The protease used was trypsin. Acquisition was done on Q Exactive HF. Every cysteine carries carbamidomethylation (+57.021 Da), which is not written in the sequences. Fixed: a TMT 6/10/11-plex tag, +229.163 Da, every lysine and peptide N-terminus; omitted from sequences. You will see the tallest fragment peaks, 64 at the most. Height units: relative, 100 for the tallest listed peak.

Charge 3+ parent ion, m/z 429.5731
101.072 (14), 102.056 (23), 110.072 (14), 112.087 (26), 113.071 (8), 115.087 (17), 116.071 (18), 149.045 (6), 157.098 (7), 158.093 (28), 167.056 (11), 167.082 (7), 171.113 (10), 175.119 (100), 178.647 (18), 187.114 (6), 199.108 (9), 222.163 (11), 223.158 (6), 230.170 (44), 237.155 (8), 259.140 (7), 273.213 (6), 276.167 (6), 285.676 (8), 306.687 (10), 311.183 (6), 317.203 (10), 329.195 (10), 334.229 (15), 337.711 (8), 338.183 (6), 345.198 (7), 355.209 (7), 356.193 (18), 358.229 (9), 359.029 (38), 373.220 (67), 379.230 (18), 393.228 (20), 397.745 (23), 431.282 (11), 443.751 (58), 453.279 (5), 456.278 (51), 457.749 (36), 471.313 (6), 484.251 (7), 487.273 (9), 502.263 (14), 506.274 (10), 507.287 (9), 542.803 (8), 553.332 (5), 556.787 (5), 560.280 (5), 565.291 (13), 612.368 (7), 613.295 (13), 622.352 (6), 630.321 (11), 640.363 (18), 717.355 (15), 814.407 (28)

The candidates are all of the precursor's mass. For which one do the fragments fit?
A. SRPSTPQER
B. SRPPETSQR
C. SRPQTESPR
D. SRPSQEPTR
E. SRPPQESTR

D. A count of matched b and y ions gives 8 for A, 6 for B, 6 for C, 14 for D and 8 for E.

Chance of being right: 99%
Identified fragments: 101.07 -> imm. Q, 102.06 -> imm. E, 112.09 -> imm. R-NH3, 158.09 -> y_1-NH3, 171.11 -> PT-CO internal, 175.12 -> y_1, 187.11 -> y_3 2+, 199.11 -> PT internal, 230.17 -> tag ion, 237.16 -> b_2 2+, 259.14 -> y_2-NH3, 276.17 -> y_2, 317.20 -> b_1, 329.20 -> b_4 2+, 355.21 -> y_3-H2O, 356.19 -> y_3-NH3, 373.22 -> y_3, 393.23 -> b_5 2+, 456.28 -> b_2-NH3, 457.75 -> b_6 2+, 484.25 -> y_4-H2O, 502.26 -> y_4, 506.27 -> b_7 2+, 553.33 -> b_3-NH3, 613.30 -> y_5-NH3, 630.32 -> y_5, 640.36 -> b_4-NH3, 717.36 -> y_6, 814.41 -> y_7